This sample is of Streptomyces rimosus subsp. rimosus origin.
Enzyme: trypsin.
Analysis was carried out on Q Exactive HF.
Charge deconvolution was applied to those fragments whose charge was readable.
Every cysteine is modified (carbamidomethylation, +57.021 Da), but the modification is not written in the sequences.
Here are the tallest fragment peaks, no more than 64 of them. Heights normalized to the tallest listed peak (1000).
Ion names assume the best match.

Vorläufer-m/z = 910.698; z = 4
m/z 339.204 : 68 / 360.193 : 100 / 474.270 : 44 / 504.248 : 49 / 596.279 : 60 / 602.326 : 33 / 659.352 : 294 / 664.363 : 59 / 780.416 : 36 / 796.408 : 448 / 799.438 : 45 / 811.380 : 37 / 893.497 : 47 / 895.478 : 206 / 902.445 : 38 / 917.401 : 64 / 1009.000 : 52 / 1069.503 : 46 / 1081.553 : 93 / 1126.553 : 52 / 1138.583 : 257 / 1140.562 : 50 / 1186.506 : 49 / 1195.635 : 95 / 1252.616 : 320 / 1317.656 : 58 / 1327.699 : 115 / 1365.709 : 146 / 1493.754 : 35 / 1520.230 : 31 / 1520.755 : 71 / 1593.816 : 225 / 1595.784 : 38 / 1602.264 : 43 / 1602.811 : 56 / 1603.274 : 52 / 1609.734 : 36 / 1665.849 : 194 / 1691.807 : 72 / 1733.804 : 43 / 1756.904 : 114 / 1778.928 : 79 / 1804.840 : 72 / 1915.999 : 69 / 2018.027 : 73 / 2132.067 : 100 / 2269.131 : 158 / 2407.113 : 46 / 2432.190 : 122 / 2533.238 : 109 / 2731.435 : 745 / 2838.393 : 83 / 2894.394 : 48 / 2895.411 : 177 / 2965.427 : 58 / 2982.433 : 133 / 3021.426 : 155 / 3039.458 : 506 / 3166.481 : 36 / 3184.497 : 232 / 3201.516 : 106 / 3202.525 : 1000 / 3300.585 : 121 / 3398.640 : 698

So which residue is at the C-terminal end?
The residue is arginine (R).

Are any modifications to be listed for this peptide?
No, none.

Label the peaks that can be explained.
y4+ at 474.270 | y5+ +Q at 602.326 | y6+ +G at 659.352 | y7+ +H at 796.408 | y8+ +V at 895.478 | y9+ +W at 1081.553 | y10+ +G at 1138.583 | y11+ +N at 1252.616 | y12+ +L at 1365.709 | y13+ +Q at 1493.754 | y15+ +AT at 1665.849 | y16+ +L at 1778.928 | y17+ +H at 1915.999 | y19+ +DT at 2132.067 | y20+ +H at 2269.131 | y21+ +Y at 2432.190 | y22+ +T at 2533.238 | y23++ +T at 1317.656 | y25+ +GF at 2838.393 | y26+ +G at 2895.411 | y27+ +S at 2982.433 | y28+ +G at 3039.458 | y28++ at 1520.230 | y29+ +Y at 3202.525 | y31+ +PV at 3398.640 | b4+ at 339.204 | y20-NH3++ at 1126.553 | y27-NH3+ at 2965.427 | y29-H2O+ at 3184.497 | b29-NH3+ at 3021.426 | b31-H2O++ at 1603.274 | int(PVY) at 360.193 | int(PVYGS) at 504.248

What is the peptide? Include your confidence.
{"AAVPVYGSGGFTTYHDTHLATQLNGWVHGQGIER": "99%"}

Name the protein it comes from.
Mandelate racemase (mdlA, A0ABY3YWK1), residues 125 to 158.

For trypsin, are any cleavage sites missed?
No.

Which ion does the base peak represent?
m/z: 3202.525 | Ion: y29+ | Description: the last 29 residues (YGSGGFTTYHDTHLATQLNGWVHGQGIER), charge 1+

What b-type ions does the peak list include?
b4.